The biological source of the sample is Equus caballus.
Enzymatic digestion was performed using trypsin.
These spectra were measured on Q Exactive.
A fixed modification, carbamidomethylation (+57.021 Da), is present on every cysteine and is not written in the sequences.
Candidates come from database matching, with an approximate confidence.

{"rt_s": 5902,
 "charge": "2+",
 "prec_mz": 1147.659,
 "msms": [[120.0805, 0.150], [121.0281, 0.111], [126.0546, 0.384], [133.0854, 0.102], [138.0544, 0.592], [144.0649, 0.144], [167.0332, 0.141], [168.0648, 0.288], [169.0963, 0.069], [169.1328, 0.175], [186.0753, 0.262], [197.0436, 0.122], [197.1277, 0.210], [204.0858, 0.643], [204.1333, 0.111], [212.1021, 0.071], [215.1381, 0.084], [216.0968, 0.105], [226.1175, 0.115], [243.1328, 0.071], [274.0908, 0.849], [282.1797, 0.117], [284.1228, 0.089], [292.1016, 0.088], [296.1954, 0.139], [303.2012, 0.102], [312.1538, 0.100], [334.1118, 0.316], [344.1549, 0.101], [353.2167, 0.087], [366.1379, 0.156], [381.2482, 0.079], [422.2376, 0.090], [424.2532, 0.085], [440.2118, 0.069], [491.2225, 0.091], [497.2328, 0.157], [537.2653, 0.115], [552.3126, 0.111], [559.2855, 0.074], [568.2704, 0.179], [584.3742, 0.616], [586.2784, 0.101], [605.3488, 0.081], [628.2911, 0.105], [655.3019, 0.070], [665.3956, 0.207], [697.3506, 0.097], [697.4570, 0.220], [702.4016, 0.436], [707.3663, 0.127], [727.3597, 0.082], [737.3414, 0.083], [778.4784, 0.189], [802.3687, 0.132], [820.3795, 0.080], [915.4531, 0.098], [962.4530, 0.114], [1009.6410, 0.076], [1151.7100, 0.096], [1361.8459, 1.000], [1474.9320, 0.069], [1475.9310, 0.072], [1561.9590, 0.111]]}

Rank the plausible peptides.
1. EISQGAFSIPIAAAQILPALVGK (prob. 99%)

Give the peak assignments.
120.0805	imm F
204.1333	y2
215.1381	a2
243.1328	b2
282.1797	internal-PIA
303.2012	y3
312.1538	b3-H2O
344.1549	internal-SQGA
353.2167	internal-PIAA
381.2482	internal-PALV
424.2532	internal-PIAAA
440.2118	b4-H2O
497.2328	b5-H2O
552.3126	internal-PIAAAQ
568.2704	b6-H2O
584.3742	y6
586.2784	b6
697.4570	y7
802.3687	b8-H2O
820.3795	b8
915.4531	b9-H2O
1009.6410	y10
1151.7100	y12
1361.8459	y14
1474.9320	y15
1475.9310	y15 M+1
1561.9590	y16

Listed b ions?
b2, b6 and b8.

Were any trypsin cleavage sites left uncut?
None were missed.

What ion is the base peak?
That peak, m/z 1361.8459, is y14: the last 14 residues (PIAAAQILPALVGK), charge 1+.